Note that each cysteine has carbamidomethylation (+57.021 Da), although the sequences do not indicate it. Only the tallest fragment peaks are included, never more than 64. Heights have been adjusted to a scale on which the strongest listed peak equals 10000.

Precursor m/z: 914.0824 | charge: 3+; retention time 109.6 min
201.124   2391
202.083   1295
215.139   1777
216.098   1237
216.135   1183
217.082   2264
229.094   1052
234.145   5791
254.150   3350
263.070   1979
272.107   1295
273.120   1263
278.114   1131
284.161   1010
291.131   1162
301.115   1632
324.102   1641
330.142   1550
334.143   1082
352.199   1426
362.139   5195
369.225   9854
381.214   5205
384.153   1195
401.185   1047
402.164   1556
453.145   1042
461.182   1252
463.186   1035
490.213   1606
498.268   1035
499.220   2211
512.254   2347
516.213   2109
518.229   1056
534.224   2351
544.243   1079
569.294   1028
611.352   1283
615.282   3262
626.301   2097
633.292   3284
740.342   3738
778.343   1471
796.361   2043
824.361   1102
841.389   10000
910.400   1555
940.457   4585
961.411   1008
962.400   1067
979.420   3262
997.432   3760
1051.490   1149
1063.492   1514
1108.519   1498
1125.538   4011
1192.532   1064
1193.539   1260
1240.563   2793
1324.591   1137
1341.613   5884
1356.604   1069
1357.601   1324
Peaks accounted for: 234.15 y2 +SK, 381.21 y3 +F, 512.25 y4 +M, 626.30 y5 +N, 740.34 y6 +N, 841.39 y7 +T, 940.46 y8 +V, 1125.54 y10 +GQ, 1240.56 y11 +D, 1341.61 y12 +T, 534.22 b5, 633.29 b6 +V, 796.36 b7 +Y, 910.40 b8 +N, 997.43 b9 +S, 216.14 y2-H2O, 824.36 y7-NH3, 1051.49 y9-NH3, 1108.52 y10-NH3, 1324.59 y12-NH3, 254.15 b3-H2O, 401.19 b4-H2O, 516.21 b5-H2O, 569.29 b6-CH4SO, 615.28 b6-H2O, 778.34 b7-H2O, 979.42 b9-H2O, 201.12 internal-TV, 202.08 internal-NS, 215.14 internal-IT, 216.10 internal-TN, 217.08 internal-TD, 229.09 internal-NN, 263.07 internal-M(ox)D, 278.11 internal-YN, 301.12 internal-DGQ, 330.14 internal-TNN, 362.14 internal-VM(ox)D, 402.16 internal-TDGQ, 461.18 internal-TNNM, 463.19 internal-TVM(ox)D
Sequence: ATVM(ox)DVYNSMASITDGQVTNNMFSK
Match confidence: very strong, 99%
Also possible: none
Modifications: oxidation on M4
Chemical formula: C114H182N30O42S3
Theoretical neutral mass: 2739.2190 Da
Backbone bonds with an ion: 15 of 24
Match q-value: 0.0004
Observed mass: 2739.225 Da
Order taken from the database: A1-D5, M10-I13, G16-Q17, S24-K25

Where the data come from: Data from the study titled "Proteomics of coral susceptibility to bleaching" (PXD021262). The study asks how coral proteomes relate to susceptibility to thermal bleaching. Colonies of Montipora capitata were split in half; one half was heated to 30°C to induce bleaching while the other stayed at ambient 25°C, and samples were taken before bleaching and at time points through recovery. Protein cleavage by trypsin. Measured on Q Exactive (HCD).